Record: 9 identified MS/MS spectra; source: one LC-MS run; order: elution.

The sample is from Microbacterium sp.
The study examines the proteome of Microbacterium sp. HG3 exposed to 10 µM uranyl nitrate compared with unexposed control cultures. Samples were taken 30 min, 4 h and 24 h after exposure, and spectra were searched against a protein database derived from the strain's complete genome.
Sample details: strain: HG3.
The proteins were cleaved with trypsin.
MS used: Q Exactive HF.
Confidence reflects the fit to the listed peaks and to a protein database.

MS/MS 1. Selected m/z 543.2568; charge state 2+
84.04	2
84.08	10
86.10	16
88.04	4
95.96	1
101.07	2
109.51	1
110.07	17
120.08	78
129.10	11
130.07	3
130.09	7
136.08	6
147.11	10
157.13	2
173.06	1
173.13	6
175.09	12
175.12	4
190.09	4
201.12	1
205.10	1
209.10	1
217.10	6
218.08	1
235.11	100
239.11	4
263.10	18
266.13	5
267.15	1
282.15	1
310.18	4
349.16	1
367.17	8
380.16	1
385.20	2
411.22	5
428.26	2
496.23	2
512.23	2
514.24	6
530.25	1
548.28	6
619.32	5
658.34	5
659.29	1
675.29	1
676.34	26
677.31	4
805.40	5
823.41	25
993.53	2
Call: DFFGAHTYK (99%)
Ion assignments: 147.11 y1; 310.18 y2; 411.22 y3; 548.28 y4; 619.32 y5; 676.34 y6; 823.41 y7; 263.10 b2; 675.29 b6; 129.10 y1-H2O; 130.09 y1-NH3; 658.34 y6-H2O; 805.40 y7-H2O; 88.04 a1; 235.11 a2; 205.10 internal-FG; 209.10 internal-AH; 239.11 internal-HT; 266.13 internal-GAH; 367.17 internal-GAHT; 84.08 Imm-K-NH3; 110.07 Imm-H; 120.08 Imm-F; 136.08 Imm-Y

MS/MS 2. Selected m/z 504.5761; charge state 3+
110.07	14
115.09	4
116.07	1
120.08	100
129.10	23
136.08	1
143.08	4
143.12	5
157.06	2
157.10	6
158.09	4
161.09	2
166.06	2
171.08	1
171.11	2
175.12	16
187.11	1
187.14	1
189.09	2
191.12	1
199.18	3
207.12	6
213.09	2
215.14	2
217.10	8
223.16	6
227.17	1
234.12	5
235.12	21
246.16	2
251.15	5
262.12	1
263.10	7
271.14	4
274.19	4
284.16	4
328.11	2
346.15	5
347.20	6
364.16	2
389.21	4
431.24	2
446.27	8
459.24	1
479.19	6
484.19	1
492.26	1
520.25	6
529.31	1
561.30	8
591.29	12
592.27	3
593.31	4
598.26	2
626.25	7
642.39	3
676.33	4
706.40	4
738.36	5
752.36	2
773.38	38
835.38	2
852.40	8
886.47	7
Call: IGNQQQYM(ox)SSLAR (85%); or something unlisted (15%)
Ion assignments: 175.12 y1; 246.16 y2; 446.27 y4; 171.11 b2; 158.09 y1-NH3; 143.12 a2; 136.08 Imm-Y
Likely co-fragmented peptide: GVNFAMVDR (2+, m/z 504.75): 157.10 b2; 271.14 b3; 389.21 y3; 520.25 y4; 591.29 y5; 738.36 y6; 852.40 y7

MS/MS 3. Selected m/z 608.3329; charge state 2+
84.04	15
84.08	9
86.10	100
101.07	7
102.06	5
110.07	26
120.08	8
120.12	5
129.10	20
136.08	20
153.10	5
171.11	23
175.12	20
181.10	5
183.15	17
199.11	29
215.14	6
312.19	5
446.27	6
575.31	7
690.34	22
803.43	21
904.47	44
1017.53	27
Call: TPLTIDELASR (95%)
Ion assignments: 175.12 y1; 446.27 y4; 575.31 y5; 690.34 y6; 803.43 y7; 904.47 y8; 199.11 b2; 312.19 b3; 181.10 b2-H2O; 171.11 a2; 215.14 internal-LT; 84.04 Imm-E-H2O; 86.10 Imm-L/I; 102.06 Imm-E

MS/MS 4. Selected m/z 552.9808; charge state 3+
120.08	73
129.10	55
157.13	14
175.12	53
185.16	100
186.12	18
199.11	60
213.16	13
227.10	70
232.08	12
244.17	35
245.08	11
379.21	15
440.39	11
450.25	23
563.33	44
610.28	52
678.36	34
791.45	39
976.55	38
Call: VIPELEGKLDGFALR (90%)
Ion assignments: 175.12 y1; 563.33 y5; 678.36 y6; 791.45 y7; 976.55 y9; 213.16 b2; 185.16 a2; 186.12 internal-GK; 199.11 internal-PE-CO; 227.10 internal-PE; 120.08 Imm-F

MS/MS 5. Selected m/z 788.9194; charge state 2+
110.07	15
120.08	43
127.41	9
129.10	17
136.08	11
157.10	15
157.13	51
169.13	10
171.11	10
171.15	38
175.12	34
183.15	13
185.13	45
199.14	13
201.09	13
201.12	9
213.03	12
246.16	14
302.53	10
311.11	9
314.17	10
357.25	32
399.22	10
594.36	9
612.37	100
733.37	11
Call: ALEYM(ox)DLIPGTPLK (90%)
Ion assignments: 357.25 y3; 612.37 y6; 185.13 b2; 314.17 b3; 129.10 y1-H2O; 594.36 y6-H2O; 157.13 a2; 311.11 internal-YM(ox); 136.08 Imm-Y

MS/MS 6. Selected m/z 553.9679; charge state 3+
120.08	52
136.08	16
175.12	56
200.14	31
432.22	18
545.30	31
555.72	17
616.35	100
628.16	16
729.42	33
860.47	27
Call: QGVVTPFAMIALQER (90%)
Ion assignments: 175.12 y1; 432.22 y3; 545.30 y4; 616.35 y5; 729.42 y6; 860.47 y7; 120.08 Imm-F

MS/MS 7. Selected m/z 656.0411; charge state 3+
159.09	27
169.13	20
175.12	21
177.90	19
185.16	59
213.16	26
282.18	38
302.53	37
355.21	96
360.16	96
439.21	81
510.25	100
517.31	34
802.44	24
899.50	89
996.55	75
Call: LVSLVPFDVPPGLDTGAIR (90%)
Ion assignments: 175.12 y1; 517.31 y5; 802.44 y8; 899.50 y9; 996.55 y10; 213.16 b2; 282.18 b3-H2O; 185.16 a2; 360.16 internal-PFD

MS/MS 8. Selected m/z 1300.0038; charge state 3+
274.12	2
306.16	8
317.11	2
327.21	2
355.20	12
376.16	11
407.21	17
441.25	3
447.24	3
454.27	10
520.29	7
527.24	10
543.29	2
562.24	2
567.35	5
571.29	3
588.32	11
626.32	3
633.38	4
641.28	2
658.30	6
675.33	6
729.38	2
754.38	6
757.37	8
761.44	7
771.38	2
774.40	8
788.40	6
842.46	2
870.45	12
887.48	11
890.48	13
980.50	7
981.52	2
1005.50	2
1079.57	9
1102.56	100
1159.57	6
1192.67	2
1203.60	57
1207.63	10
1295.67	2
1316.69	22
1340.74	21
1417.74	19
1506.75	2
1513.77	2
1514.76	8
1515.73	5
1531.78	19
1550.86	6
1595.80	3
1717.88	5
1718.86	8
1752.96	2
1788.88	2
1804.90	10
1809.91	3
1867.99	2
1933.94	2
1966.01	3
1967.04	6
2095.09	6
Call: LVNNFWLPEKVPLSNDVQSWNTLTPDEQLLTMR (99%)
Ion assignments: 306.16 y2; 407.21 y3; 520.29 y4; 633.38 y5; 761.44 y6; 890.48 y7; 1005.50 y8; 1102.56 y9; 1203.60 y10; 1316.69 y11; 1417.74 y12; 1531.78 y13; 1717.88 y14; 1804.90 y15; 327.21 b3; 441.25 b4; 588.32 b5; 774.40 b6; 887.48 b7; 1340.74 b11; 1550.86 b13; 1513.77 y13-H2O; 1514.76 y13-NH3; 571.29 b5-NH3; 757.37 b6-NH3; 870.45 b7-NH3; 274.12 internal-SW; 317.11 internal-SND; 355.20 internal-PEK; 376.16 internal-NNF; 447.24 internal-FWL; 454.27 internal-PEKV; 527.24 internal-PLSND; 562.24 internal-NNFW; 626.32 internal-PLSNDV

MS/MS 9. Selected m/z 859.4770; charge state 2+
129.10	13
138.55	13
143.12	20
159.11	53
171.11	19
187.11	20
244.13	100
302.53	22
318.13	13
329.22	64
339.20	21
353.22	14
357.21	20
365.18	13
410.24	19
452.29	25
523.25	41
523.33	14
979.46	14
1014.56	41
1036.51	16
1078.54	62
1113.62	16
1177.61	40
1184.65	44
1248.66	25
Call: SVGLLAVVDDILSAAM(ox)K (99%)
Ion assignments: 365.18 y3; 523.25 y5; 979.46 y9; 1078.54 y10; 1177.61 y11; 1248.66 y12; 187.11 b2; 244.13 b3; 357.21 b4; 129.10 y1-H2O; 1113.62 y11-CH4SO; 1184.65 y12-CH4SO; 339.20 b4-H2O; 452.29 b5-H2O; 523.33 b6-H2O; 159.11 a2; 329.22 a4; 143.12 internal-GL-CO; 171.11 internal-GL